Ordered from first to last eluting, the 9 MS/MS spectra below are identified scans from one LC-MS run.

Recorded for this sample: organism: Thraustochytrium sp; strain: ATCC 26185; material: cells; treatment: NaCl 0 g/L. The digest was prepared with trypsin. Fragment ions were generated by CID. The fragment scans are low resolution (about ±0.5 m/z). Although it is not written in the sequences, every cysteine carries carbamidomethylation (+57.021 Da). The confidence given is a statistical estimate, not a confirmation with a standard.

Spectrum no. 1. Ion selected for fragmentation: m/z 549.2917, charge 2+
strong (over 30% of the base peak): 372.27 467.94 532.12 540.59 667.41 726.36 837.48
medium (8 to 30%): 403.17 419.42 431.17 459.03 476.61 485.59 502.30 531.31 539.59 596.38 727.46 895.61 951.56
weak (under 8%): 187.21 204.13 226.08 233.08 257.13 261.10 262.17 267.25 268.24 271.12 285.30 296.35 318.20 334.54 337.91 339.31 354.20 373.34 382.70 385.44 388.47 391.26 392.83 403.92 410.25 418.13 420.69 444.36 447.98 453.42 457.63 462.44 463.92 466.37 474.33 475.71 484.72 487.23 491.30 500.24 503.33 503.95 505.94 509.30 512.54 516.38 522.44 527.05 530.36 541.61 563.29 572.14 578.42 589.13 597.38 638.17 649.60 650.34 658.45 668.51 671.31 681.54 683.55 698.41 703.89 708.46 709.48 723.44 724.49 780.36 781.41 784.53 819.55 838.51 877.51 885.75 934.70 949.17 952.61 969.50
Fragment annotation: a2 = 233.08, b2 = 261.10, b3 = 318.20, y3 = 372.27, y3 isotope = 373.34, a4 or b8-H2O^2 = 403.17, y8^2 = 419.42, b4 = 431.17, y9-H2O^2 = 459.03, y9^2 = 467.94, a5 = 474.33, y4-H2O = 491.30, b5 = 502.30, b5 isotope = 503.33, y4 = 509.30, prec-H2O^2 = 540.59, y5 = 596.38, y5 isotope = 597.38, y6-NH3 = 650.34, y6 = 667.41, y6 isotope = 668.51, a7 = 698.41, b7-H2O = 708.46, b7 = 726.36, b7 isotope = 727.46, y8-H2O = 819.55, y8 = 837.48, y8 isotope = 838.51, b9 = 951.56, b9 isotope = 952.61
Candidate peptides:
1) YPGLASHPQK (prob. 99%)
Theoretical neutral mass: 1096.5665 Da

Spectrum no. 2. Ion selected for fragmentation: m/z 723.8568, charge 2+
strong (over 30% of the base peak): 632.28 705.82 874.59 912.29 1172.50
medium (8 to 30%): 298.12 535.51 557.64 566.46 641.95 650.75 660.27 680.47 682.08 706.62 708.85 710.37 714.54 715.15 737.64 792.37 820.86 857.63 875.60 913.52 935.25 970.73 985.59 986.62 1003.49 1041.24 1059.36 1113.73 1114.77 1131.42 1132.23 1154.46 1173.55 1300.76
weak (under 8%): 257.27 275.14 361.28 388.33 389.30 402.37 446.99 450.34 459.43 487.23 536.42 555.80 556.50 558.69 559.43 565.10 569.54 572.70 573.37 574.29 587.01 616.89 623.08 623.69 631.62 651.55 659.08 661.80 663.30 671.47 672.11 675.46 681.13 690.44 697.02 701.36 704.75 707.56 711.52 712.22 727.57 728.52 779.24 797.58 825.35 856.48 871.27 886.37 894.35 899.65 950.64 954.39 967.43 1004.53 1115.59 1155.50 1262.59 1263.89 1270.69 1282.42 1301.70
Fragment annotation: y2-H2O = 257.27, y2 = 275.14, b3-H2O = 298.12, y3 = 388.33, y4 = 535.51, y4 isotope = 536.42, y9^2 = 566.46, b5 = 573.37, y10^2 = 632.28, y11^2 = 680.47, b6 = 710.37, b6 isotope = 711.52, prec-H2O^2 = 715.15, y6 = 737.64, y7-H2O = 856.48, y7 = 874.59, y7 isotope = 875.60, b8-H2O = 894.35, b8 = 912.29, y8-H2O = 985.59, y8-H2O isotope = 986.62, y8 = 1003.49, y8 isotope = 1004.53, b9 = 1059.36, y9 = 1131.42, y9 isotope = 1132.23, b10-H2O = 1154.46, b10 = 1172.50, b10 isotope = 1173.55, y10 = 1262.59, b11 = 1300.76, b11 isotope = 1301.70
Candidate peptides:
1) SPMQEHSDFLKK (prob. 99%)
Theoretical neutral mass: 1445.6973 Da

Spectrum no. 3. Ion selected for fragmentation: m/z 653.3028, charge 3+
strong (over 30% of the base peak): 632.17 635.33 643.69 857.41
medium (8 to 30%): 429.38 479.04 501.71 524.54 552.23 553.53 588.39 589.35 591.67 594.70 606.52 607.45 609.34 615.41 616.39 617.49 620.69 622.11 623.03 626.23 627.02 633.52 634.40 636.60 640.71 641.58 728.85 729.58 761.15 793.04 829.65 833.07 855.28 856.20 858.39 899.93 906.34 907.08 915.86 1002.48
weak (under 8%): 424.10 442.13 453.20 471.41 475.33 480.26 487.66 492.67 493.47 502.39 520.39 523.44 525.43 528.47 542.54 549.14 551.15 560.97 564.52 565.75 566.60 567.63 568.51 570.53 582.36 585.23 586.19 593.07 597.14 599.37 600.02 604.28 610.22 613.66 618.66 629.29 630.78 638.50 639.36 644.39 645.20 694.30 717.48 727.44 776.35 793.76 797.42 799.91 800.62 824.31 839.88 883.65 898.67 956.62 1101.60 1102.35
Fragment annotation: y8^2 = 429.38, y10^2 = 552.23, y15^3 = 553.53, b12^2 = 615.41, y5 or y11^2 = 616.39, b7 = 727.44, b14^2 = 728.85, y14^2 = 761.15, y15^2 = 829.65, b16^2 = 833.07, b8 = 855.28, y8 = 857.41, y8 isotope = 858.39, b17^2 = 906.34, y9 = 956.62, b9 = 1002.48, b10 = 1101.60
Candidate peptides:
1) GENHSSDQFVGAINHAM[Oxidation]K (prob. 99%)
Theoretical neutral mass: 1956.8748 Da

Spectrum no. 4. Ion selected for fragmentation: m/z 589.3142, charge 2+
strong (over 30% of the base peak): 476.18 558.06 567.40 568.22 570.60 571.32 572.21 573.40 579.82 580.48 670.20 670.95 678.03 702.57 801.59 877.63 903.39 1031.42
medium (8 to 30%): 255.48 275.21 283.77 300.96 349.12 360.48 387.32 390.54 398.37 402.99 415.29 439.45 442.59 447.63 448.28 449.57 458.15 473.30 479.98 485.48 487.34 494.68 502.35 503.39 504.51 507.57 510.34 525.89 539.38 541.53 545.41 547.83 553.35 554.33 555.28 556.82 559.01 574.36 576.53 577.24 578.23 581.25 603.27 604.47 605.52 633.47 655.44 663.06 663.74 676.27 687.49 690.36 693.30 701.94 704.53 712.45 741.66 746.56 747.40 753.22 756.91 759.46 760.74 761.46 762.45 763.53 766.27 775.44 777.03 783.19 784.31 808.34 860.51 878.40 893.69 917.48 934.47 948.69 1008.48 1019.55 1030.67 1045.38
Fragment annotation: y3 = 275.21, a4 = 349.12, a5 = 448.28, b5 = 476.18, y5 = 502.35, y6 = 573.40, y6 isotope = 574.36, prec-H2O^2 = 580.48, b7 = 676.27, y7 = 702.57, b8 = 775.44, y8 = 801.59, b9 = 903.39, y9 = 948.69, y10 = 1019.55, b11 = 1031.42
Candidate peptides:
1) ASAFVEAVQGAK (prob. 99%)
Theoretical neutral mass: 1176.6139 Da

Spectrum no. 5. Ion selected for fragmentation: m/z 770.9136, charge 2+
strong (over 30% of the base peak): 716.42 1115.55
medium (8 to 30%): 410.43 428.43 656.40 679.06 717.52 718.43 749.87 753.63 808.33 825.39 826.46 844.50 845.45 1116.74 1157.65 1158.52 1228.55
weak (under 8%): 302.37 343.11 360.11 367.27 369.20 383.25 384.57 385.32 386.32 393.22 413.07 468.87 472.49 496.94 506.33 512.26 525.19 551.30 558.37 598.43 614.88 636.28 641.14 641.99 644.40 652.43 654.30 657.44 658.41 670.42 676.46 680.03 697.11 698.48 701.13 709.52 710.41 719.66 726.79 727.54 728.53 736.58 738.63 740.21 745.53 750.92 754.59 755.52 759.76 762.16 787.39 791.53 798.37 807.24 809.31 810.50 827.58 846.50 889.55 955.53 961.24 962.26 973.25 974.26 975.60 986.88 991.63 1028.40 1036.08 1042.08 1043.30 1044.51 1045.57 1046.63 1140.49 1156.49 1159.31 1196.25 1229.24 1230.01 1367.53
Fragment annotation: y3 = 385.32, b6-NH3 = 551.30, y6-H2O = 698.48, y6 = 716.42, y6 isotope = 717.52, y7 = 787.39, b9 = 825.39, y8 = 844.50, y9-H2O = 955.53, b11-H2O = 991.63, y11 = 1157.65, y11 isotope = 1158.52
Candidate peptides:
1) VNAVLAEGAPSM[Oxidation]PIR (prob. 98%)
Theoretical neutral mass: 1539.8079 Da

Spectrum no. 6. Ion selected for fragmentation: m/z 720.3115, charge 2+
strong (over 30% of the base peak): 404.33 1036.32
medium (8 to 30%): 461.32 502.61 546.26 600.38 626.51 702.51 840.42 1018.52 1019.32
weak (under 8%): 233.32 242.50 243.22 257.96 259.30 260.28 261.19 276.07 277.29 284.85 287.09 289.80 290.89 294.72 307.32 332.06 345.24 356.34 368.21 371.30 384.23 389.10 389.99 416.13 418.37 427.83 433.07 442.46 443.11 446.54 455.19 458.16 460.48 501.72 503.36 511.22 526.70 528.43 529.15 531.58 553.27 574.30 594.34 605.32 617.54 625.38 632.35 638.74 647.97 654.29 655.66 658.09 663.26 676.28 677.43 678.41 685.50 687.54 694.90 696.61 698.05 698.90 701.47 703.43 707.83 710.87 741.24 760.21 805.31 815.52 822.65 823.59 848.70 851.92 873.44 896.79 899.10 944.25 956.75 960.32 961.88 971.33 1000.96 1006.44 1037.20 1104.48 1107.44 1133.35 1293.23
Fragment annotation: y2 = 307.32, y3 = 404.33, y4 = 503.36, y5 = 600.38, b5 = 625.38, y10^2 = 626.51, y7 = 815.52, b7 = 840.42, b9-H2O = 1018.52, b9 = 1036.32, b9 isotope = 1037.20, y9 = 1104.48
Candidate peptides:
1) GMFCETNPVPCK (prob. 99%)
Theoretical neutral mass: 1438.6043 Da

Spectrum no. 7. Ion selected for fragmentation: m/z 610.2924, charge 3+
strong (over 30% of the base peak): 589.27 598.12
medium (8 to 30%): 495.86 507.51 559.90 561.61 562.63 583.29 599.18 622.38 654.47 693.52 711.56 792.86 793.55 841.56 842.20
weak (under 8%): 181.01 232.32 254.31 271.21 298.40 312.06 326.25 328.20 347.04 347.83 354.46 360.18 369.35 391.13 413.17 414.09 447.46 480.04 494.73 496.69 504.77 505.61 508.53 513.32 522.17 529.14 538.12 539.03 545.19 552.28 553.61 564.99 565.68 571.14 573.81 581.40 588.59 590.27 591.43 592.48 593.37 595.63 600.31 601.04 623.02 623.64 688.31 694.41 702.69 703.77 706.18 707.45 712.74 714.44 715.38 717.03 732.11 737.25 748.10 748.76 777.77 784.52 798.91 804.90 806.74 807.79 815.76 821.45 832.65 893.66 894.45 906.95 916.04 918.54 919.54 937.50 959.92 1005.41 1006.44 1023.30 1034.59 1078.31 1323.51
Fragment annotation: y9-H2O^2 = 495.86, y4 = 507.51, y4 isotope = 508.53, b4 = 522.17, b10-H2O^2 = 559.90, y15^3 = 561.61, y10^2 = 562.63, y11-H2O^2 or y11-NH3^2 = 589.27, y11^2 = 598.12, y5 = 622.38, y12^2 = 654.47, y6 = 693.52, y6 isotope = 694.41, y13^2 = 711.56, y14^2 = 792.86, b7 = 821.45, y15^2 = 841.56, b15^2 = 842.20, y8 = 893.66
Candidate peptides:
1) M[Oxidation]PYNIADDSLADFGRK (prob. 99%)
Theoretical neutral mass: 1827.8461 Da

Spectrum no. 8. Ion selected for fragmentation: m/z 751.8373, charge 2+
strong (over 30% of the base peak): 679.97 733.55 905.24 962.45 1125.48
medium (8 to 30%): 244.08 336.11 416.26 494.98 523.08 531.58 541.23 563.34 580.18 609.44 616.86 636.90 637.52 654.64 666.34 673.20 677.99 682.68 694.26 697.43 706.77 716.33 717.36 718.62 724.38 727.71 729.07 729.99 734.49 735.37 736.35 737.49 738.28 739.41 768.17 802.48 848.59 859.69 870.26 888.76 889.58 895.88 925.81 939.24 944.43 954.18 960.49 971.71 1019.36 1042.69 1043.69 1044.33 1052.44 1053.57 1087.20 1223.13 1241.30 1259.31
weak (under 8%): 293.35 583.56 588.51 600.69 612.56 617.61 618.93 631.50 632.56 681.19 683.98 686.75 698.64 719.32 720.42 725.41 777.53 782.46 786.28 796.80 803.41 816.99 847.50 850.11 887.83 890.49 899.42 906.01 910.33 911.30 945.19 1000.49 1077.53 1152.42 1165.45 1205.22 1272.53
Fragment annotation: y2 = 244.08, y4 = 416.26, b4-H2O = 523.08, b4 = 541.23, y10^2 = 563.34, b5-H2O = 580.18, y11^2 = 636.90, y6 = 717.36, b7 = 786.28, y7 = 848.59, y8 = 905.24, y9-H2O or a8 = 944.43, y9 = 962.45, y10 = 1125.48, b11 = 1259.31, y11 = 1272.53
Candidate peptides:
1) ETFYGGMWDTAPK (prob. 99%)
Theoretical neutral mass: 1501.6548 Da

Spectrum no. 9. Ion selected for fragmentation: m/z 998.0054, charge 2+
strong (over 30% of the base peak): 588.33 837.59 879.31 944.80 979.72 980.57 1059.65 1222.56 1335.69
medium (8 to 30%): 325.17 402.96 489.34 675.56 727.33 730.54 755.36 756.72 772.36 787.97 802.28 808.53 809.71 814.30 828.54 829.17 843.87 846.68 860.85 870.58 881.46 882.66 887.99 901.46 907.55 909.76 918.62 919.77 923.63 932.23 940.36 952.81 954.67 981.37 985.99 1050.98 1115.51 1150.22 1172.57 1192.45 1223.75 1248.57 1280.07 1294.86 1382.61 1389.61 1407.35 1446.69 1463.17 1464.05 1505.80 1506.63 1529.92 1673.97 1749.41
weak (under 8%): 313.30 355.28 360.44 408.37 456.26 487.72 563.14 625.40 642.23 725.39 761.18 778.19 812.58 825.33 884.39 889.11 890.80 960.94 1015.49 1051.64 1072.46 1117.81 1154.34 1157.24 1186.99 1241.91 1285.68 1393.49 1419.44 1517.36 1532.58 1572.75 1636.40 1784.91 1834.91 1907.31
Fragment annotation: y3 = 360.44, y4 = 489.34, y5 = 588.33, b6-H2O = 642.23, b7-H2O or y7-NH3 = 755.36, y7 = 772.36, y15^2 = 837.59, y16-H2O^2 = 879.31, y16^2 = 887.99, b8-H2O = 918.62, y9 = 944.80, b9 = 1051.64, y10 = 1059.65, y11 = 1222.56, y11 isotope = 1223.75, b12 = 1294.86, y12 = 1335.69, b13-H2O = 1389.61, y13-NH3 = 1446.69, b14 = 1506.63, y15 = 1673.97
Candidate peptides:
1) YGTPLQLYDGDAIVENAR (prob. 90%)
Theoretical neutral mass: 1993.9745 Da